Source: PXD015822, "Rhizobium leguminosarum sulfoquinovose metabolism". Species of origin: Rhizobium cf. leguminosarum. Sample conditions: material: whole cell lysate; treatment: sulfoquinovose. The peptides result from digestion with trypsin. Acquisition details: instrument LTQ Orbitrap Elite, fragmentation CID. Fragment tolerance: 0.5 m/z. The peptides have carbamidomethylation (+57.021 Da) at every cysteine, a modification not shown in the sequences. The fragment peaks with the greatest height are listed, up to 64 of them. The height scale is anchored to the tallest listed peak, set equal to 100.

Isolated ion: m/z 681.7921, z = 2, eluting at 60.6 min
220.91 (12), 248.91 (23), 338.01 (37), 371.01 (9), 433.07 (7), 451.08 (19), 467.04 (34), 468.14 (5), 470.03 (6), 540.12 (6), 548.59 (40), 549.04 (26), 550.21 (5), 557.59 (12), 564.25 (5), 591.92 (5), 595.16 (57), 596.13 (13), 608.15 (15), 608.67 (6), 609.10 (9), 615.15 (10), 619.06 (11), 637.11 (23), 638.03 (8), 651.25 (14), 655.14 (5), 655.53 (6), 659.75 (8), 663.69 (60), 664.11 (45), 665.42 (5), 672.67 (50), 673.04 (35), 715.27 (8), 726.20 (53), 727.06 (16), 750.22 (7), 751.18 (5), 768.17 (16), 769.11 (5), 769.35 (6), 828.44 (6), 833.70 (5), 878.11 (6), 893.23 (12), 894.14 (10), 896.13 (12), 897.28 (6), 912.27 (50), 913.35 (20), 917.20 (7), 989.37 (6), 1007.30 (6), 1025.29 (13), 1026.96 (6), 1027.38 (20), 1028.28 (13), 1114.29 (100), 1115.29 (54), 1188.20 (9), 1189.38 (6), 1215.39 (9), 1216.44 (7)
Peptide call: FTSDWMQEYR
Confidence in the match: 0.99
Modified residues: none
Theoretical neutral mass: 1361.5710 Da
Precursor error: -1.0 ppm
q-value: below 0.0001
Precursor neutral mass: 1361.570 Da
Residues whose order the peaks leave open: none
Fragment ions: 1114.29 (y(8)); 595.16 (y(4)); 1115.29 (y(8) isotope); 726.20 (y(5)); 672.67 (prec-H2O++); 912.27 (y(6)); 338.01 (y(2)); 467.04 (y(3)); 248.91 (b(2)); 637.11 (b(5)); 913.35 (y(6) isotope); 1027.38 (y(7)); 451.08 (b(4)); 727.06 (y(5) isotope); 768.17 (b(6)); 608.15 (y(9)++); 1025.29 (b(8)); 1028.28 (y(7) isotope); 596.13 (y(4) isotope); 220.91 (a(2)); 896.13 (b(7)); 557.59 (y(8)++); 619.06 (b(5)-H2O); 1188.20 (b(9)); 1215.39 (y(9)); 638.03 (b(5) isotope); 433.07 (b(4)-H2O); 1216.44 (y(9) isotope); 750.22 (b(6)-H2O); 1007.30 (b(8)-H2O); 878.11 (b(7)-H2O); 897.28 (b(7) isotope); 1189.38 (b(9) isotope); 468.14 (y(3) isotope); 769.11 (b(6) isotope)